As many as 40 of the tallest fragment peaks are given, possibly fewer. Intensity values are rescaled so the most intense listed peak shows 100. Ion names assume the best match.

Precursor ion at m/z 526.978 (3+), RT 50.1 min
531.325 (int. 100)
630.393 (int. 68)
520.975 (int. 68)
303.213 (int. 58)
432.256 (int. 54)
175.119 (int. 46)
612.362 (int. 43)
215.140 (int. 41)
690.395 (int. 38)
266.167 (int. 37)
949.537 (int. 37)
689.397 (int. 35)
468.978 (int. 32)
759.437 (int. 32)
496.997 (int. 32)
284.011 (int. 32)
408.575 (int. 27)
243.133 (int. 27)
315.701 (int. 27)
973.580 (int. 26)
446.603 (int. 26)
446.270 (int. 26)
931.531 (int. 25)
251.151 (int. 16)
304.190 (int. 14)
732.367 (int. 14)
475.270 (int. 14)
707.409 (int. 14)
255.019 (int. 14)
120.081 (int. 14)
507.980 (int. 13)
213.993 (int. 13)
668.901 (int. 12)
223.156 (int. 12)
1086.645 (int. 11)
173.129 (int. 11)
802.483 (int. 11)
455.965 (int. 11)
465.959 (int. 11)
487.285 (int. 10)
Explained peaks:
| m/z | ion |
|---|---|
| 175.119 | y_1+ |
| 303.213 | y_2+ |
| 432.256 | y_3+ |
| 531.325 | y_4+ |
| 266.167 | y_4++ |
| 630.393 | y_5+ |
| 315.701 | y_5++ |
| 759.437 | y_6+ |
| 973.580 | y_8+ |
| 487.285 | y_8++ |
| 1086.645 | y_9+ |
| 612.362 | y_10++ |
| 408.575 | y_10+++ |
| 668.901 | y_11++ |
| 446.270 | y_11+++ |
| 243.133 | b_2+ |
| 707.409 | b_6+ |
| 949.537 | b_8+ |
| 475.270 | b_8++ |
| 689.397 | b_6-H2O+ |
| 802.483 | b_7-H2O+ |
| 931.531 | b_8-H2O+ |
| 215.140 | a_2+ |
| 520.975 | precursor-H2O+++ |
| 223.156 | LH-CO internal |
| 251.151 | LH internal |
| 446.603 | y_11+++ iso1 |
Peptide: ELLHLTLEVVEKR, confident, 99%
Modifications: none
Calculated mass: 1577.9141 Da
Matched intensity: 78%
Cleavages seen: 11 of 12
Taxon: Homo sapiens
Measured neutral mass: 1577.912 Da
Residues the ladder does not order: E1-L2

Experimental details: Biological source: Homo sapiens. The proteins were cleaved with trypsin. The data were collected using HCD fragmentation.